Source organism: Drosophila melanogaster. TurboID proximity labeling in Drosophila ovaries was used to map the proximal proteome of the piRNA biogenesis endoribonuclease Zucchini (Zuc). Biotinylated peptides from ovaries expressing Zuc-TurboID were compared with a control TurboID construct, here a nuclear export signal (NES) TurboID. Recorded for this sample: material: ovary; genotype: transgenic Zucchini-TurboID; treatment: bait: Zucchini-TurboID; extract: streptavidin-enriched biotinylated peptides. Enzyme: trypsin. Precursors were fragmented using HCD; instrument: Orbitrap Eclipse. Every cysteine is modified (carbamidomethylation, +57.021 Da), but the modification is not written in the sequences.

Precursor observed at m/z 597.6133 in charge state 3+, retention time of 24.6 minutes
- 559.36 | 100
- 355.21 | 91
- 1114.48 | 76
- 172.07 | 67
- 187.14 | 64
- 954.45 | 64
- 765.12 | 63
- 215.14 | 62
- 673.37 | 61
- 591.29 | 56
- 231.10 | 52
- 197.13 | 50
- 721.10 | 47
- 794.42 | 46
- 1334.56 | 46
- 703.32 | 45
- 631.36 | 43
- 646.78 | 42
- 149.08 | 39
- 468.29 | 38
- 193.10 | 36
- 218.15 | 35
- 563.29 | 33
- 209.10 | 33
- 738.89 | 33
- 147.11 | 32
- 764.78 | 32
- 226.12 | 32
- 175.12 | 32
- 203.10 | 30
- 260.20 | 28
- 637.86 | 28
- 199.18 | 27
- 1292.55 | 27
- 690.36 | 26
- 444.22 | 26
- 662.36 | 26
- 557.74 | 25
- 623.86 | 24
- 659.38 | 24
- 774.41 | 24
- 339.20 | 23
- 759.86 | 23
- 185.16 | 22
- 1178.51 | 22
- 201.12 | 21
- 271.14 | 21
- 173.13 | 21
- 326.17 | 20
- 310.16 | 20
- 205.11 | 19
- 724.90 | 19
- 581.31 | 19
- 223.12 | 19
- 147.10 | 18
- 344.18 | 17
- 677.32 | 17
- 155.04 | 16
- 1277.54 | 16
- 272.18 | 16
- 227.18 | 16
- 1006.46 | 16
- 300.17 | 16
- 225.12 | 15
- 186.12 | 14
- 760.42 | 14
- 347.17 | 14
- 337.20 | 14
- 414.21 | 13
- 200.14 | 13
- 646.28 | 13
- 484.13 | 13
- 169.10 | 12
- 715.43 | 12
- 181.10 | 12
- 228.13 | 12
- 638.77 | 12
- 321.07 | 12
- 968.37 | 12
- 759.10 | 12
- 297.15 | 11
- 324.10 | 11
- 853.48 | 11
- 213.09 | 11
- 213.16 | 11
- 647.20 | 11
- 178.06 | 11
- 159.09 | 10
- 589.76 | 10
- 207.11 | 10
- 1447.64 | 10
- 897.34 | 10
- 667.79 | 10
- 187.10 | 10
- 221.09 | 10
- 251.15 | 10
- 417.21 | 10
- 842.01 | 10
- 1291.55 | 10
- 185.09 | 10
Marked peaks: y1 +K 147.11 | y2 +A 218.15 | y3 +H 355.21 | y4 +I 468.29 | y5 +Y 631.36 | y6 +Y 794.42 | y7 +C 954.45 | y8 +C 1114.48 | y8²⁺ 557.74 | y9 +Y 1277.54 | y10 +G 1334.56 | y10²⁺ 667.79 | y11 +L 1447.64 | b2 +IT 215.14 | b3 +E 344.18 | y2-H2O 200.14 | y2-NH3 201.12 | y3-H2O 337.20 | b2-H2O 197.13 | b3-H2O 326.17 | a2 187.14 | internal-YIH 414.21 | internal-YCC 484.13 | internal-YCCY 647.20
Peptide call: ITELGYCCYYIHAK, 0.99
Mods: only the fixed ones
Elemental formula: C81H119N19O23S2
Precursor error: +0.7 ppm
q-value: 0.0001
Protein's organism: Drosophila melanogaster
Precursor neutral mass: 1789.818 Da